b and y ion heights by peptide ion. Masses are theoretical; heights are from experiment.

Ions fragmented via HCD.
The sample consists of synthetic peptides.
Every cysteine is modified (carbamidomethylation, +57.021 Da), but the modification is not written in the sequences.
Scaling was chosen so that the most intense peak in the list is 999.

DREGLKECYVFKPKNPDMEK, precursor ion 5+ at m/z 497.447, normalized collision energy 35
  '147.113','999' <y1>
  '201.093','39' <b3²⁺>
  '272.135','105' <b2>
  '286.145','39' <b5²⁺>
  '310.141','799' <y5²⁺>
  '320.160','44' <y8³⁺>
  '350.193','35' <b6²⁺>
  '401.178','92' <b3>
  '407.196','459' <y3>
  '414.714','326' <b7²⁺>
  '431.210','81' <y7²⁺>
  '458.199','246' <b4>
  '479.737','534' <y8²⁺>
  '494.729','810' <b8²⁺>
  '499.259','28' <y12³⁺>
  '522.223','278' <y4>
  '541.605','37' <b13³⁺>
  '543.784','135' <y9²⁺>
  '571.283','547' <b5>
  '576.261','351' <b9²⁺>
  '584.303','239' <b14³⁺>
  '617.318','256' <y10²⁺>
  '619.276','471' <y5>
  '622.317','79' <b15³⁺>
  '625.795','114' <b10²⁺>
  '666.853','46' <y11²⁺>
  '693.011','61' <b17³⁺>
  '699.378','173' <b6>
  '733.319','134' <y6>
  '748.384','38' <y12²⁺>
  '763.377','35' <b12²⁺>
  '861.413','49' <y7>
  '958.466','205' <y8>

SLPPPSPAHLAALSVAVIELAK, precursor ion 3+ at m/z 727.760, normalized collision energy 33
  '147.113','96' <y1>
  '201.123','222' <b2>
  '218.150','127' <y2>
  '298.176','81' <b3>
  '331.234','166' <y3>
  '395.229','28' <b4>
  '460.277','208' <y4>
  '570.314','294' <b12²⁺>
  '573.361','197' <y5>
  '672.429','247' <y6>
  '717.938','31' <y14²⁺>
  '743.466','716' <y7>
  '801.983','95' <y16²⁺>
  '842.535','289' <y8>
  '845.499','64' <y17²⁺>
  '894.025','454' <y18²⁺>
  '929.567','943' <y9>
  '942.551','999' <y19²⁺>
  '991.078','451' <y20²⁺>
  '1042.651','362' <y10>
  '1113.688','347' <y11>
  '1184.725','324' <y12>
  '1297.809','73' <y13>

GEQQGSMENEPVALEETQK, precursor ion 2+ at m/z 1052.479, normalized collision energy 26
  '147.113','45' <y1>
  '187.071','45' <b2>
  '275.171','61' <y2>
  '315.130','122' <b3>
  '376.219','176' <y3>
  '443.188','133' <b4>
  '500.210','98' <b5>
  '505.262','248' <y4>
  '587.242','98' <b6>
  '634.304','430' <y5>
  '718.282','122' <b7>
  '747.388','315' <y6>
  '818.425','489' <y7>
  '831.388','6' <y15²⁺>
  '847.325','144' <b8>
  '895.417','263' <y16²⁺>
  '917.494','29' <y8>
  '959.447','237' <y17²⁺>
  '961.368','92' <b9>
  '1014.547','999' <y9>
  '1090.411','315' <b10>
  '1143.589','225' <y10>
  '1257.632','276' <y11>
  '1286.532','105' <b12>
  '1357.569','59' <b13>
  '1386.675','228' <y12>
  '1470.653','64' <b14>
  '1517.715','106' <y13>
  '1599.696','27' <b15>
  '1604.747','52' <y14>
  '1661.769','106' <y15>

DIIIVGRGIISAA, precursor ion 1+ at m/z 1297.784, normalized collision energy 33
  '229.118','164' <b2>
  '342.202','639' <b3>
  '455.286','512' <b4>
  '554.355','210' <b5>
  '611.376','54' <b6>
  '687.415','64' <y7>
  '744.436','114' <y8>
  '767.477','425' <b7>
  '824.499','77' <b8>
  '843.505','68' <y9>
  '956.589','92' <y10>
  '1050.667','82' <b10>
  '1069.673','65' <y11>
  '1137.699','74' <b11>
  '1182.757','999' <y12>
  '1208.736','182' <b12>

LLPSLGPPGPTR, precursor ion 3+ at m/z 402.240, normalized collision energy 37
  '175.119','454' <y1>
  '227.175','150' <b2>
  '264.150','147' <y5²⁺>
  '312.677','173' <y6²⁺>
  '373.219','241' <y3>
  '411.260','37' <b4>
  '430.241','622' <y4>
  '527.294','999' <y5>
  '624.346','196' <y6>
  '681.368','305' <y7>
  '794.452','205' <y8>
  '881.484','273' <y9>

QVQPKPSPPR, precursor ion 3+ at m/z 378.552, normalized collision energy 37
  '175.119','167' <y1>
  '185.116','20' <y3²⁺>
  '228.134','47' <b2>
  '272.172','125' <y2>
  '277.158','50' <y5²⁺>
  '341.206','24' <y6²⁺>
  '356.193','12' <b3>
  '369.224','291' <y3>
  '456.257','194' <y4>
  '553.309','999' <y5>
  '681.404','87' <y6>
  '778.457','74' <y7>

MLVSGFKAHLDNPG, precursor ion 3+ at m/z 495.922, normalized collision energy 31
  '173.092','999' <y2>
  '245.132','485' <b2>
  '287.135','52' <y3>
  '344.200','57' <b3>
  '431.232','14' <b4>
  '528.267','10' <y10²⁺>
  '571.783','62' <y11²⁺>
  '600.316','102' <b11²⁺>
  '621.317','80' <y12²⁺>
  '635.322','26' <b6>
  '652.305','13' <y6>
  '657.337','102' <b12²⁺>
  '677.859','29' <y13²⁺>
  '723.342','11' <y7>
  '851.437','10' <y8>
  '1142.559','34' <y11>

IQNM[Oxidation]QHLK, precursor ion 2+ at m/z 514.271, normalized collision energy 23
  '147.113','168' <y1>
  '242.150','427' <b2>
  '260.197','113' <y2>
  '356.193','42' <b3>
  '393.700','34' <y6²⁺>
  '397.256','47' <y3>
  '441.219','43' <b7²⁺>
  '457.729','446' <y7²⁺>
  '525.314','73' <y4>
  '631.287','29' <b5>
  '672.350','88' <y5>
  '768.346','152' <b6>
  '786.393','999' <y6>
  '881.430','172' <b7>
  '914.451','100' <y7>

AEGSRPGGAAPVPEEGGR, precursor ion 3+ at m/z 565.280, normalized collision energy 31
  '175.119','13' <y1>
  '201.087','73' <b2>
  '258.108','3' <b3>
  '289.162','48' <y3>
  '322.654','451' <y6²⁺>
  '356.672','5' <b8²⁺>
  '372.188','6' <y7²⁺>
  '392.191','65' <b9²⁺>
  '418.204','102' <y4>
  '420.714','36' <y8²⁺>
  '427.709','122' <b10²⁺>
  '456.233','6' <y9²⁺>
  '476.236','185' <b11²⁺>
  '501.242','19' <b5>
  '525.770','16' <b12²⁺>
  '547.247','81' <y5>
  '598.294','8' <b6>
  '644.300','999' <y6>
  '712.337','18' <b8>
  '718.866','9' <y15²⁺>
  '743.368','48' <y7>
  '747.376','289' <y16²⁺>
  '783.374','136' <b9>
  '811.898','24' <y17²⁺>
  '840.421','204' <y8>
  '854.411','501' <b10>
  '1050.533','117' <b12>
  '1193.591','5' <y13>

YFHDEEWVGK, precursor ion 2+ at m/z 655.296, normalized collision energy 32
  '147.113','147' <y1>
  '204.134','705' <y2>
  '303.203','190' <y3>
  '311.139','38' <b2>
  '448.198','186' <b3>
  '489.282','100' <y4>
  '500.230','999' <y8²⁺>
  '504.198','15' <b7²⁺>
  '563.225','79' <b4>
  '573.764','211' <y9²⁺>
  '618.325','55' <y5>
  '692.267','63' <b5>
  '747.367','110' <y6>
  '821.310','250' <b6>
  '862.394','328' <y7>
  '999.453','265' <y8>
  '1007.389','157' <b7>
  '1106.458','60' <b8>
  '1146.521','28' <y9>
  '1163.479','22' <b9>

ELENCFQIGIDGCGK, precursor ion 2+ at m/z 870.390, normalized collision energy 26
  '147.113','21' <y1>
  '204.134','109' <y2>
  '243.134','102' <b2>
  '364.165','49' <y3>
  '372.177','52' <b3>
  '421.186','221' <y4>
  '486.219','52' <b4>
  '536.213','394' <y5>
  '627.784','23' <y11²⁺>
  '646.250','69' <b5>
  '649.297','92' <y6>
  '684.805','49' <y12²⁺>
  '706.319','999' <y7>
  '749.327','39' <y13²⁺>
  '793.319','52' <b6>
  '805.869','15' <y14²⁺>
  '819.403','474' <y8>
  '921.377','47' <b7>
  '947.461','240' <y9>
  '1034.461','64' <b8>
  '1094.530','270' <y10>
  '1254.561','121' <y11>
  '1368.604','123' <y12>

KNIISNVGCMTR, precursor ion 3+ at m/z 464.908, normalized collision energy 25
  '175.119','40' <y1>
  '204.107','10' <y3²⁺>
  '235.160','16' <b4²⁺>
  '243.145','7' <b2>
  '276.167','70' <y2>
  '278.676','7' <b5²⁺>
  '284.123','59' <y4²⁺>
  '312.633','47' <y5²⁺>
  '335.698','11' <b6²⁺>
  '356.229','53' <b3>
  '362.167','40' <y6²⁺>
  '385.232','30' <b7²⁺>
  '407.207','240' <y3>
  '413.743','15' <b8²⁺>
  '462.705','3' <y8²⁺>
  '469.313','97' <b4>
  '519.247','3' <y9²⁺>
  '556.345','50' <b5>
  '567.238','304' <y4>
  '624.259','999' <y5>
  '632.810','3' <y11²⁺>
  '670.388','512' <b6>
  '723.328','63' <y6>
  '769.457','38' <b7>
  '826.478','19' <b8>
  '837.371','8' <y7>
  '924.403','7' <y8>
  '986.509','5' <b9>

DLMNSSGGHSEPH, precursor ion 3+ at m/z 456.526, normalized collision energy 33
  '156.077','999' <y1>
  '229.118','126' <b2>
  '253.130','202' <y2>
  '303.635','17' <y5²⁺>
  '332.146','9' <y6²⁺>
  '360.159','5' <b3>
  '360.657','35' <y7²⁺>
  '382.172','9' <y3>
  '404.173','43' <y8²⁺>
  '447.689','81' <y9²⁺>
  '469.204','34' <y4>
  '504.710','70' <y10²⁺>
  '570.230','32' <y11²⁺>
  '606.263','12' <y5>
  '663.284','12' <y6>
  '720.306','31' <y7>
  '894.370','22' <y9>
  '1008.413','9' <y10>

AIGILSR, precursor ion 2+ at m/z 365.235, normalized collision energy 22
  '175.119','16' <y1>
  '185.128','159' <b2>
  '242.150','45' <b3>
  '262.151','22' <y2>
  '329.716','25' <y6²⁺>
  '355.234','14' <b4>
  '375.235','118' <y3>
  '488.319','43' <y4>
  '545.341','999' <y5>
  '658.425','5' <y6>